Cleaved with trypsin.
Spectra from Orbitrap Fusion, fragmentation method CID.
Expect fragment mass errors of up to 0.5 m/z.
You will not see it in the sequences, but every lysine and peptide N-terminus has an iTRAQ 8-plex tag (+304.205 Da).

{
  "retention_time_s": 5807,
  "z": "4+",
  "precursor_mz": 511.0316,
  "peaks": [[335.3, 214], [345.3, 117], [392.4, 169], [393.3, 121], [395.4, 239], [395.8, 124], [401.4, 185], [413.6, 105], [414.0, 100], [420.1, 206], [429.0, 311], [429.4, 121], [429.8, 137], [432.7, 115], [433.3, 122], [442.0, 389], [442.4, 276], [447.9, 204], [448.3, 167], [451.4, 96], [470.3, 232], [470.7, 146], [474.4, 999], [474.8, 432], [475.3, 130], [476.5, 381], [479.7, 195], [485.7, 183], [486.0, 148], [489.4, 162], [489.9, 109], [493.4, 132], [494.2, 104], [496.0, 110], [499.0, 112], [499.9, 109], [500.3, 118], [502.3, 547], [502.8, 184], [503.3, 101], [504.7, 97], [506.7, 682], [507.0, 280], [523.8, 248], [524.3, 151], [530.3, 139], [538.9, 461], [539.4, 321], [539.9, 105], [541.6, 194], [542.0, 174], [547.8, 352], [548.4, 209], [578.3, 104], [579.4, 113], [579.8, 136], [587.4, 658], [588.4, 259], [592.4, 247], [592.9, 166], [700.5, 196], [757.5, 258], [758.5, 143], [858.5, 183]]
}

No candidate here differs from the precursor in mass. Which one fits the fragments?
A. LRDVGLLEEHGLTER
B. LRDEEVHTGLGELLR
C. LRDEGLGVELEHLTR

Option B. Matched fragment ions of the b and y series: 8 for A, 20 for B and 6 for C.

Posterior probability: 98%
Ion assignments:
  401.4 y3
  530.3 y4
  587.4 y5
  700.5 y6
  757.5 y7
  858.5 y8
  474.4 b5++
  592.4 b7++
  429.0 b8+++
  547.8 y10++ or b12+++
  506.7 p-H2O++++
  588.4 y5 isotope
  758.5 y7 isotope